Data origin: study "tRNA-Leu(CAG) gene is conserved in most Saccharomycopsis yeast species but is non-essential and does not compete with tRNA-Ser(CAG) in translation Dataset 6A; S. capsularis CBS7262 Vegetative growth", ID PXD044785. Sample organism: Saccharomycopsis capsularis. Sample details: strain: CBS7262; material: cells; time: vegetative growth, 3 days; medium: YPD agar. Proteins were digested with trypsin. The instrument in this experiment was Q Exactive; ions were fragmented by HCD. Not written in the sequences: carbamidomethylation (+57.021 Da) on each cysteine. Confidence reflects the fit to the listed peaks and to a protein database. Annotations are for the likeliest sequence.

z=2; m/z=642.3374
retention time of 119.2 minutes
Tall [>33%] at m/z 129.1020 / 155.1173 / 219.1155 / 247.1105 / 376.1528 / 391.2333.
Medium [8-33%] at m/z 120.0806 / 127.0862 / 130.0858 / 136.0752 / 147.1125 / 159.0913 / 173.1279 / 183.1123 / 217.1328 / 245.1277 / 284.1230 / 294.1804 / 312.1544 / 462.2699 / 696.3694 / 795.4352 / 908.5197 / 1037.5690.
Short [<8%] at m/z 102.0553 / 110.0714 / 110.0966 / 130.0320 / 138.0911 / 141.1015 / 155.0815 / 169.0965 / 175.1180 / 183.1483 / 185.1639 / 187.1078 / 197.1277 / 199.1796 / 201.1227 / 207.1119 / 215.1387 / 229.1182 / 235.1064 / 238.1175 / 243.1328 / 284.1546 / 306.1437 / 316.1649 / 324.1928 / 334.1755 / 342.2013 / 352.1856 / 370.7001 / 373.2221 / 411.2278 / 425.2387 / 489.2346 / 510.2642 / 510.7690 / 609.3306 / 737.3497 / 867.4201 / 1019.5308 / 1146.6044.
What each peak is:
y1 147.1125
y2 294.1804
y3 391.2333
y4 462.2699
y6 696.3694
y7 795.4352
y8 908.5197
y9 1037.5690
b2 247.1105
b3 376.1528
b4 489.2346
y1-H2O 129.1020
y1-NH3 130.0858
y3-H2O 373.2221
y9-NH3(2+) 510.7690
b2-CH4SO 183.1123
b3-CH4SO 312.1544
b4-CH4SO 425.2387
a2 219.1155
internal-AP-CO 141.1015
internal-AP 169.0965
internal-VS 187.1078
internal-VE-CO 201.1227
internal-SF-CO 207.1119
internal-EL-CO 215.1387
internal-PF-CO 217.1328
internal-VE 229.1182
internal-SF 235.1064
internal-EL 243.1328
internal-PF 245.1277
internal-SFA 306.1437
internal-FAP 316.1649
internal-VEL-H2O 324.1928
internal-VSF 334.1755
internal-VEL 342.2013
immonium E 102.0553
immonium F 120.0806
Interpretation: M[Oxidation]VELVSFAPFK
Probability: 99%
Mods: oxidation on M1 | Molecular formula: C61H94N12O16S | Monoisotopic mass: 1282.6631 Da | Error: -2.3 ppm | Matched intensity: 75% | Backbone bonds with an ion: 8 of 10